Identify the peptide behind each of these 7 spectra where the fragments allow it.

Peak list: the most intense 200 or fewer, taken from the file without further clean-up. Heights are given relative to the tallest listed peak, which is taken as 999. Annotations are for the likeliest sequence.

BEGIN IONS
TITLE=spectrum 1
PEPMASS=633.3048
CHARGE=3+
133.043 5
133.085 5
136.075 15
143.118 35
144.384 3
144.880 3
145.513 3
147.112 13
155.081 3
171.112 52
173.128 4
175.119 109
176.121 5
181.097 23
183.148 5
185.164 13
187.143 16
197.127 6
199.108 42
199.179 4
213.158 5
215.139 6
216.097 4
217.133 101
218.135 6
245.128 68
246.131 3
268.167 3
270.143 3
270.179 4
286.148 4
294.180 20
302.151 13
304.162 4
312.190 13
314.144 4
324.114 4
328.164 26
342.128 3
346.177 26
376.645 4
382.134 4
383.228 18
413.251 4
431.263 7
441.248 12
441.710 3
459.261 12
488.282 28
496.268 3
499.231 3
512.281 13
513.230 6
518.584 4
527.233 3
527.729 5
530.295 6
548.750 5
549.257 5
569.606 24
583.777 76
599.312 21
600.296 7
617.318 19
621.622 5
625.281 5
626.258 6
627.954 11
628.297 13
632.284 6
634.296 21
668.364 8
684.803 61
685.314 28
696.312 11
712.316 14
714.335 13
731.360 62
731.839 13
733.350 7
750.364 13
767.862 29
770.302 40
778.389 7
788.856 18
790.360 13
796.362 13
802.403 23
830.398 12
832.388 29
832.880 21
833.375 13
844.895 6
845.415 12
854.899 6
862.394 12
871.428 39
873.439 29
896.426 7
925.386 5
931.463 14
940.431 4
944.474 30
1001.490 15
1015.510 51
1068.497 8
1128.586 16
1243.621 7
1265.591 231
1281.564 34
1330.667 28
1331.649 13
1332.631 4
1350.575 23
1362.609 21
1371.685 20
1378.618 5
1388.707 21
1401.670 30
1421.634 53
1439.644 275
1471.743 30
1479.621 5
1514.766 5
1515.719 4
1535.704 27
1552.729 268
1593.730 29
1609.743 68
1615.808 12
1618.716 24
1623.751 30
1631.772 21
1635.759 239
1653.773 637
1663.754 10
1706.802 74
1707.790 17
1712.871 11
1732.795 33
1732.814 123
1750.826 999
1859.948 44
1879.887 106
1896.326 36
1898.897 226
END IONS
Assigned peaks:
int PT-CO	171.11
y1	175.12
y1 isotope	176.12
int PT-H2O	181.10
int TL-CO	187.14
int TL-H2O	197.13
int PT	199.11
int TL	215.14
a2	217.13
a2 isotope	218.14
b2	245.13
b2 isotope	246.13
y2-H2O	286.15
int PTL-H2O	294.18
y2	304.16
int PTL	312.19
b3-H2O	328.16
b3	346.18
int PTLA	383.23
a4	431.26
b4-H2O	441.25
b4	459.26
y4	488.28
b5-H2O	512.28
b5	530.30
b6-H2O	599.31
y5-NH3	600.30
b6	617.32
y13++	684.80
y6-NH3	714.34
y6	731.36
y15-H2O++	767.86
b7	770.30
y7	802.40
y8	873.44
y9	944.47
y10	1015.51
y11	1128.59
b13	1281.56
y13-H2O	1350.58
y14-H2O	1421.63
y14	1439.64
y15-NH3	1535.70
y15	1552.73
y16-H2O	1635.76
y16	1653.77
y17-H2O	1732.81
y17	1750.83
Ranked matches:
1. FPTLASDIAAAANEALER + a calcium ion in place of two protons (+37.947 Da) (site open), 90%
Source protein: Phragmoplastin DRP1C (DRP1C, Q8LF21)

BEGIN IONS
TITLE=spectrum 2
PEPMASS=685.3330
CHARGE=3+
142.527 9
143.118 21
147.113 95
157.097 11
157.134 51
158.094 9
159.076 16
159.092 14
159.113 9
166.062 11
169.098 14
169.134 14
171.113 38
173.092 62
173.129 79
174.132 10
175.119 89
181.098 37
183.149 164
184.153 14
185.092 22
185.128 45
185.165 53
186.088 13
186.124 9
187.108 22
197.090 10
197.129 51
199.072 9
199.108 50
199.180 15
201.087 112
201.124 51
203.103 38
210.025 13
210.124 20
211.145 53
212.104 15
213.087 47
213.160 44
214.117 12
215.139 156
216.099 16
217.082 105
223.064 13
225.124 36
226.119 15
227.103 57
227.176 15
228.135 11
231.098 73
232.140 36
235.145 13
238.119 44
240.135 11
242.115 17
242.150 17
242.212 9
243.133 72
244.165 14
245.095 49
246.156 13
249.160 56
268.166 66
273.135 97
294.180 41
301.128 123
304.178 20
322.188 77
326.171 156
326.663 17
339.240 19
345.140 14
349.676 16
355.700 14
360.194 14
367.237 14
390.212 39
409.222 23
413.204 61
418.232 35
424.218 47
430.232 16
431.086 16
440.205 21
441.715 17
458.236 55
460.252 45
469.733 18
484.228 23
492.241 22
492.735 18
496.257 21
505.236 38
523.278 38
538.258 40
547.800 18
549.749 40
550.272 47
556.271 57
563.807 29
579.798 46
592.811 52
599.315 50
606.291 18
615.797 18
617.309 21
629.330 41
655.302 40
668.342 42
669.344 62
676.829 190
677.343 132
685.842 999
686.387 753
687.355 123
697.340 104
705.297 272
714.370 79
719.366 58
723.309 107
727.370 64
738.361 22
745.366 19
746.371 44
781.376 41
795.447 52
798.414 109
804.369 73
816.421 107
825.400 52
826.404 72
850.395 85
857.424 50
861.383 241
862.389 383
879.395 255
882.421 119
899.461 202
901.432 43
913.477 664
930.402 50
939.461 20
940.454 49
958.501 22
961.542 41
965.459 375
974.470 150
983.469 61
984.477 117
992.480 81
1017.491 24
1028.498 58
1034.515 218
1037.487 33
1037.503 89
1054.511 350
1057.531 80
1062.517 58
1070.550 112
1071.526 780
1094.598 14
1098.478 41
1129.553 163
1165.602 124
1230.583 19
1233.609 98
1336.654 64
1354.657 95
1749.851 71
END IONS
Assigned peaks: none
Ranked matches: no peptide assigned

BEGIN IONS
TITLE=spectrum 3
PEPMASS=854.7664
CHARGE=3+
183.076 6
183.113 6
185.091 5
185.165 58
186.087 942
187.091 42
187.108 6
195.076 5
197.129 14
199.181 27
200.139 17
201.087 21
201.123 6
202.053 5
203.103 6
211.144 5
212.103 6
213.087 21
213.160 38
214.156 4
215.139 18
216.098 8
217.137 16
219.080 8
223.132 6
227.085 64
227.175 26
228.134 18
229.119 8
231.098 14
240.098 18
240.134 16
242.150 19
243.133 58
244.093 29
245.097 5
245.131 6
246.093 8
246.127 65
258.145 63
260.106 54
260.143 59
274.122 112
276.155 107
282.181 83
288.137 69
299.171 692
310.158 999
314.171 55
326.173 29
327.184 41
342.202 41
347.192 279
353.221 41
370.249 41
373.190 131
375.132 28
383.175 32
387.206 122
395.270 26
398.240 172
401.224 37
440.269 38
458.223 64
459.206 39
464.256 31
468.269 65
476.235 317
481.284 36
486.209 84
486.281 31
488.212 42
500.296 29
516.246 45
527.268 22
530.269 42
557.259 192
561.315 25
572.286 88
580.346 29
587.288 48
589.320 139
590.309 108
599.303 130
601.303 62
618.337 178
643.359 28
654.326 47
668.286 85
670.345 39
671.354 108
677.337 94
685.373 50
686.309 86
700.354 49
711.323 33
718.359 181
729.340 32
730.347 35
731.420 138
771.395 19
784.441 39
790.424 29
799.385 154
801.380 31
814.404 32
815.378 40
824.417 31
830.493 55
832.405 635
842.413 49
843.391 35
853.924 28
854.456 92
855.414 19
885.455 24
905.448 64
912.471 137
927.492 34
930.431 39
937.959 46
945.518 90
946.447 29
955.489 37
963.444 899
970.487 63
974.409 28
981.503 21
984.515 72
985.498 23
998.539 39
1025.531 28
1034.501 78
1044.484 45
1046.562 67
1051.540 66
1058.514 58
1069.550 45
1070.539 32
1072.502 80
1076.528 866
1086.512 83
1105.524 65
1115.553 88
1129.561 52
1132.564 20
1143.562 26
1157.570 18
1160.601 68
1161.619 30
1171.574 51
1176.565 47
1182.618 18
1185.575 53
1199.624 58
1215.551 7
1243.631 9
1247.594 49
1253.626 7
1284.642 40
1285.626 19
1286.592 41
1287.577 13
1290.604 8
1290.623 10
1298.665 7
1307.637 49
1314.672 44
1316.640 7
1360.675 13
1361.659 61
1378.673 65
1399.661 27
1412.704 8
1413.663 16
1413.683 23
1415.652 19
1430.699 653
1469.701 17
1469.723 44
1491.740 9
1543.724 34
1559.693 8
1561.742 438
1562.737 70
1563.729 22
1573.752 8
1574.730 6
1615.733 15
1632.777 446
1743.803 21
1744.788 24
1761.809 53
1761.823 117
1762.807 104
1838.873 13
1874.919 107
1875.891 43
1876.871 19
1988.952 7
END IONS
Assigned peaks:
a2	203.10
b2-H2O	213.09
b2	231.10
b3-H2O	326.17
y8-H2O++	464.26
y4	561.32
y10-NH3++	572.29
y5-NH3	601.30
y5	618.34
y11++	654.33
b6-H2O	711.32
b6	729.34
b6 isotope	730.35
y6	731.42
b7-H2O	824.42
y7	830.49
b7	842.41
y8-H2O	927.49
y8	945.52
b8	970.49
y9	1046.56
b9-H2O	1051.54
b9	1069.55
y10-NH3	1143.56
y10	1160.60
b10	1182.62
y11-NH3	1290.62
y11	1307.64
y12-CH4SO	1314.67
y12-H2O	1360.68
y12-NH3	1361.66
y12	1378.67
y13	1491.74
Ranked matches:
1. ETLEQQLQVIAM(+15.99)NTDVLGSWIR at M+2, 90%
Modifications: oxidation on M12
Source protein: Protein ELC-like (ELCL, Q9FFY6)

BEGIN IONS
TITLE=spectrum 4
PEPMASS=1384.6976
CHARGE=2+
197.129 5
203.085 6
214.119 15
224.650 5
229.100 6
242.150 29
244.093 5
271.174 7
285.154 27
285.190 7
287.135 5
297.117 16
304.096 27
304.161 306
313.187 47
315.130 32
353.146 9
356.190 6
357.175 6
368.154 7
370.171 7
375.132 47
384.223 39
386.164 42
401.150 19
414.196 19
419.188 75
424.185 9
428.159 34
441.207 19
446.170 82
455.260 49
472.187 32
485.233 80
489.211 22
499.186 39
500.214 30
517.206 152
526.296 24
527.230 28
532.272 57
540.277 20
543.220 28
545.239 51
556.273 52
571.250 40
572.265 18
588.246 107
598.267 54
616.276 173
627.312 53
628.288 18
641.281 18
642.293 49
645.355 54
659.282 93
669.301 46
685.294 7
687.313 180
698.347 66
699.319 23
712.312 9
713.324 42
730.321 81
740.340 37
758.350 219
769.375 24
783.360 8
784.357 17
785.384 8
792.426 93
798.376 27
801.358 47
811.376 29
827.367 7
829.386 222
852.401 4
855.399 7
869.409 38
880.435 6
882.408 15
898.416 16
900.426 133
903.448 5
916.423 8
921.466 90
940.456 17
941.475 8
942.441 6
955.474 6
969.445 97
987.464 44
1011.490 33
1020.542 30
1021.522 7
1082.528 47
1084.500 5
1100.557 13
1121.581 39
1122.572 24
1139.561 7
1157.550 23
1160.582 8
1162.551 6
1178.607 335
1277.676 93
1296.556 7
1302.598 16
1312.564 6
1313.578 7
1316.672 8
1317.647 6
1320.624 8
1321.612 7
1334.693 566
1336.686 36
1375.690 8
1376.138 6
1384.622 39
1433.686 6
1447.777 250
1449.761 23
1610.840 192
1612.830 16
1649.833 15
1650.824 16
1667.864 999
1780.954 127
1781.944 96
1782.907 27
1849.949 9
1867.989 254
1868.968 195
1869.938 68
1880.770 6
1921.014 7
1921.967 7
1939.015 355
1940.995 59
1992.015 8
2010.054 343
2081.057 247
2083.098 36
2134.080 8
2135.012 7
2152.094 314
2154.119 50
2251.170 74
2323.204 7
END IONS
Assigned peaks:
b2	203.09
int AAA	214.12
int AAV	242.15
int GDA	244.09
int AAAA	285.15
y2-NH3	287.14
int MGD	304.10
y2	304.16
int AAVA	313.19
int GDAA	315.13
int DAAV	357.18
b4	375.13
y3	419.19
b5-H2O	428.16
b5	446.17
a6	489.21
b6	517.21
y4	532.27
b7-H2O	598.27
b7	616.28
y5	645.36
b8-H2O	669.30
b8	687.31
b9-H2O	740.34
b9	758.35
y6	792.43
b10-H2O	811.38
b10	829.39
b11-H2O	882.41
b11	900.43
y7-H2O	903.45
y7	921.47
b12-H2O	969.45
b12	987.46
y8	1020.54
b13-H2O	1082.53
y9	1121.58
b14-H2O	1139.56
b14	1157.55
y10	1178.61
y11	1277.68
y12-H2O	1316.67
b15	1320.62
y12	1334.69
prec-NH3++	1375.69
y13	1447.78
y14	1610.84
y15	1667.86
y16	1780.95
y16 isotope	1781.94
y17	1867.99
y18-H2O	1921.01
y18	1939.02
y19	2010.05
Ranked matches:
1. AMGDAAVAAAASIGYIGVGTVEFLLDER at M+1, 99%
Modifications: none

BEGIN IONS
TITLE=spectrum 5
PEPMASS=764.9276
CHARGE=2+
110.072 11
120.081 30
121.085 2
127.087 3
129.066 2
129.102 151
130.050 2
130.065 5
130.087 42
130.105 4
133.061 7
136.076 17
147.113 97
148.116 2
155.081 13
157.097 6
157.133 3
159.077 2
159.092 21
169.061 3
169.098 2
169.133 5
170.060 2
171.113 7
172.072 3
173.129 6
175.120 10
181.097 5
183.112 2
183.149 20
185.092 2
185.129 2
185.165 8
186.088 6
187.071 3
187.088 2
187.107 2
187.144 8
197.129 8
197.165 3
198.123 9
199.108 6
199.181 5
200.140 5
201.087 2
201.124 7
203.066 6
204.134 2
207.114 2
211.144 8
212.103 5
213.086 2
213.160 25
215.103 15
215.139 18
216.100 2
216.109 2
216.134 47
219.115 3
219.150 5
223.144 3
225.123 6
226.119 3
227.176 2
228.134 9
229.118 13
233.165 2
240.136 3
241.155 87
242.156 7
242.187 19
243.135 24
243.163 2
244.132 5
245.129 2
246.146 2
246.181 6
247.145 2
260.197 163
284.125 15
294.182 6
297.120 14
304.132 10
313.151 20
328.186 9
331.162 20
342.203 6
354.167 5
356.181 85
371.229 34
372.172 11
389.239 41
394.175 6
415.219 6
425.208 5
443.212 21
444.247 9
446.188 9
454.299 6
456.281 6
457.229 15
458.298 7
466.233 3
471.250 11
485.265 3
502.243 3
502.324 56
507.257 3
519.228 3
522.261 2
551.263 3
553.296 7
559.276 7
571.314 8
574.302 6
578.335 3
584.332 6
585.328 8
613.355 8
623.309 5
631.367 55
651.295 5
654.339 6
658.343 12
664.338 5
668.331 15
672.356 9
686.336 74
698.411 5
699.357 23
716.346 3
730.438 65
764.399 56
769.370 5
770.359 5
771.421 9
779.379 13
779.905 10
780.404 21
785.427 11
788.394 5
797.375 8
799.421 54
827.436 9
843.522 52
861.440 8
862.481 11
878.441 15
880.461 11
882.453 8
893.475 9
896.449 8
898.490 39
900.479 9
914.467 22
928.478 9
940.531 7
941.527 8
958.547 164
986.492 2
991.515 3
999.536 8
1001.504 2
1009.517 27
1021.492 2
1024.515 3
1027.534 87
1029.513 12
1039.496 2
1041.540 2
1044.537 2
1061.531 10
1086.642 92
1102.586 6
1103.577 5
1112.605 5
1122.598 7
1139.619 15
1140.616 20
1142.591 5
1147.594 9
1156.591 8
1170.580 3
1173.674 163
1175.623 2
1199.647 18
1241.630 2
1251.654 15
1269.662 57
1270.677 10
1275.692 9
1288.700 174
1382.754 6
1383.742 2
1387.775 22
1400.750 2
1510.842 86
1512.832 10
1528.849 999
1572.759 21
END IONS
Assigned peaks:
y1-H2O	129.10
y1-NH3	130.09
y1	147.11
y1 isotope	148.12
int VD-CO	187.11
int SK-H2O	198.12
int DI-CO	201.12
int DS	203.07
a2	213.16
int VD	215.10
int EL-CO	215.14
int VD isotope	216.11
int SK	216.13
b2-H2O	223.14
int EL-H2O	225.12
int DI	229.12
b2	241.16
b2 isotope	242.16
y2-H2O	242.19
int EL	243.14
int KD	244.13
y2	260.20
int DSK-H2O	313.15
a3	328.19
int DSK	331.16
int IVE	342.20
b3	356.18
y3-H2O	371.23
y3	389.24
a4	415.22
b4-H2O	425.21
b4	443.21
int SKDI	444.25
int DSKD	446.19
int KDIV	456.28
int DIVE	457.23
int ELEL	485.27
y4	502.32
b5-H2O	553.30
b5	571.31
y10-H2O++	578.34
y5-H2O	613.36
y5	631.37
a6	658.34
b6-H2O	668.33
b6	686.34
y6	730.44
a7	771.42
b7	799.42
y7	843.52
b8	898.49
y8-H2O	940.53
y8-NH3	941.53
y8	958.55
a9	999.54
b9-H2O	1009.52
b9	1027.53
y9	1086.64
b10-H2O	1122.60
b10	1140.62
y10	1173.67
b11-H2O	1251.65
b11	1269.66
y11	1288.70
b12	1382.75
y12	1387.78
prec	1528.85
Ranked matches:
1. (+27.99)-LVDSKDIVELELK, 90%
Modifications: formylation on the N-terminus

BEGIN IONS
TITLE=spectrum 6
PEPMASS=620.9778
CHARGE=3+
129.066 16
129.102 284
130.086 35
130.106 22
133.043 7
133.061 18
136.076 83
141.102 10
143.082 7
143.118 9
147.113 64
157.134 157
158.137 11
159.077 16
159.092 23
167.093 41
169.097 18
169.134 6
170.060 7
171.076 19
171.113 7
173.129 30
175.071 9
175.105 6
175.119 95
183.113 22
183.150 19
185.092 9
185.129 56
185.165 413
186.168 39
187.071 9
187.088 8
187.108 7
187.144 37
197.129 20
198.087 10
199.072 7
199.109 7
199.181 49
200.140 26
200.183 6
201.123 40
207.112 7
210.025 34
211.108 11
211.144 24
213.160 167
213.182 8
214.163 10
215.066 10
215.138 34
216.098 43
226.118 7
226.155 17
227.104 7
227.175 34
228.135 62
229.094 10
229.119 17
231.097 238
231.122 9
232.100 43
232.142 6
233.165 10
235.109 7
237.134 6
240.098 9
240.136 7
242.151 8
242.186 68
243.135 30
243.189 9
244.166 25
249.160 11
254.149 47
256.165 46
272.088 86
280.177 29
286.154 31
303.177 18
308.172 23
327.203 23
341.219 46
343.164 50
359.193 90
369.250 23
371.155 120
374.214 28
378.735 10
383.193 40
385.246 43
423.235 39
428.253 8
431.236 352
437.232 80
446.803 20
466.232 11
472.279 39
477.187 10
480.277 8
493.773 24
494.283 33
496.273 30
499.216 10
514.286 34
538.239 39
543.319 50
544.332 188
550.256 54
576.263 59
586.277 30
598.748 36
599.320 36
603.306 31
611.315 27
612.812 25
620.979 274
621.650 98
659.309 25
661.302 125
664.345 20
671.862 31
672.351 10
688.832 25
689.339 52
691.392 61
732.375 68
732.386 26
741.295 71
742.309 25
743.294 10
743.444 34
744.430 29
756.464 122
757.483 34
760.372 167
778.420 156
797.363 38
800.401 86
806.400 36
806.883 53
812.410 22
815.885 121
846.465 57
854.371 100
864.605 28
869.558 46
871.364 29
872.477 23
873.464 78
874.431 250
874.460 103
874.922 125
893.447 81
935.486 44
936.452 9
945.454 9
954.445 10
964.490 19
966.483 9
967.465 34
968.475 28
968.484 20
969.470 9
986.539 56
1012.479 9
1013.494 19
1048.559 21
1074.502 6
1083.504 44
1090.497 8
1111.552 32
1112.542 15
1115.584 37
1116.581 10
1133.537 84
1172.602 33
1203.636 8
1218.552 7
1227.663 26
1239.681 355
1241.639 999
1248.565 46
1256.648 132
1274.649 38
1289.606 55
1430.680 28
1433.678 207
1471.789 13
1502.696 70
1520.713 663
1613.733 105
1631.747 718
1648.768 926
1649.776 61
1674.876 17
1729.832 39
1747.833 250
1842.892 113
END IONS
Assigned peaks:
int GA	129.07
int LG-CO	143.12
int AD-CO	159.08
int LG	171.11
y1	175.12
a2	185.17
a2 isotope	186.17
int AD	187.07
int QS-H2O	198.09
int VQ-CO	200.14
int SF-CO	207.11
b2	213.16
b2 isotope	214.16
int QS	216.10
int VQ	228.14
int SF	235.11
int LGA	242.15
y2-NH3	286.15
y2	303.18
b3	341.22
y3	374.21
b4	428.25
y4	431.24
prec+++	620.98
b12++	659.31
y12++	688.83
y6	691.39
y7	778.42
y15-H2O++	815.89
y16++	874.43
y8	893.45
y9	964.49
b9	968.48
b10	1083.50
y10	1111.55
y11	1248.57
b13	1430.68
y13	1433.68
y14-H2O	1502.70
y14	1520.71
y15-NH3	1631.75
y15	1648.77
y15 isotope	1649.78
y16-H2O	1729.83
y16	1747.83
Ranked matches:
1. IVQSGKDFADSFLGAQR with a sodium ion in place of a proton (+21.982 Da); the site is not settled, 90%

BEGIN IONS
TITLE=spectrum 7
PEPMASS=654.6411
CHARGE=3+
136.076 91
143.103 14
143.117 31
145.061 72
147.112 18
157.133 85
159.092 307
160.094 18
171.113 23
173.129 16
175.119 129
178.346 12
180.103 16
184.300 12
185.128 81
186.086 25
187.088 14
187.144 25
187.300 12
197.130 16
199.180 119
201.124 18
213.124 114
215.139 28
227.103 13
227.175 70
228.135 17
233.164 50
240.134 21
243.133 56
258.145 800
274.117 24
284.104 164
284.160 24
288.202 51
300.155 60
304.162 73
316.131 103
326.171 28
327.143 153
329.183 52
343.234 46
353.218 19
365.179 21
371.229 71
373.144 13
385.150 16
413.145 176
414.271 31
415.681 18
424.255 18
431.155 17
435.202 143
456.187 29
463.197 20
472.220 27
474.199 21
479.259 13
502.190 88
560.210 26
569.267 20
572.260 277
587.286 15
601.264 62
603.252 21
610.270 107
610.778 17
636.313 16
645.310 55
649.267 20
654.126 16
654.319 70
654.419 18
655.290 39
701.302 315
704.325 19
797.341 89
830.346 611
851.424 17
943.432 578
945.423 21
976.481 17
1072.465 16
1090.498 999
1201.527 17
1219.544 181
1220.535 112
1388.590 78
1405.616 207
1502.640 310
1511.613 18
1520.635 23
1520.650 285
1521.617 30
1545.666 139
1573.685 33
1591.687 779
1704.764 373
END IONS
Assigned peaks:
int GL-CO	143.12
b2	145.06
int LA-CO	157.13
Imm-W	159.09
Imm-W isotope	160.09
int GL	171.11
y1	175.12
int LA	185.13
int LL-CO	199.18
int LE-CO	215.14
int LL	227.18
b3-H2O	240.13
int LE	243.13
b3	258.15
int LAS(+27.99)	300.16
y2	304.16
int WE	316.13
a4	343.23
b4-H2O	353.22
b4	371.23
int S(+27.99)WE-H2O	413.15
y6++	415.68
b5-H2O	424.26
int S(+27.99)WE	431.16
y3	435.20
int WEF	463.20
y7++	472.22
int AS(+27.99)WE	502.19
y4	572.26
y9-H2O++	601.26
y9++	610.27
y5	701.30
y6	830.35
y7	943.43
y8	1090.50
y9-H2O	1201.53
y9	1219.54
y10-NH3	1388.59
y10	1405.62
y11-H2O	1502.64
y11	1520.65
y12-H2O	1573.69
y12	1591.69
y13	1704.76
Ranked matches:
1. SGLLAS(+27.99)WEFLEEHMER, 90%
Modifications: formylation on S6
Source protein: Acetyl-CoA carboxylase 1 (ACC1, Q38970)

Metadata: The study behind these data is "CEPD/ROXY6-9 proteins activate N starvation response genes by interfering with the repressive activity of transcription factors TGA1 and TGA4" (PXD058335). Biological source: Arabidopsis thaliana. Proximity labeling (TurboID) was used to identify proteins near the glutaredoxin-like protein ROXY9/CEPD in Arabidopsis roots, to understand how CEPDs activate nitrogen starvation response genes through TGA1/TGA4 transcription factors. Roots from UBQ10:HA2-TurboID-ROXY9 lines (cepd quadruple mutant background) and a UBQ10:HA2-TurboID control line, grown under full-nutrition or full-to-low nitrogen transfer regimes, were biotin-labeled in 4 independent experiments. Enzymatic digestion was performed using trypsin. The mass spectrometer used for acquisition was Q Exactive HF. Fragments with a clear isotope pattern were recalculated as singly charged ions.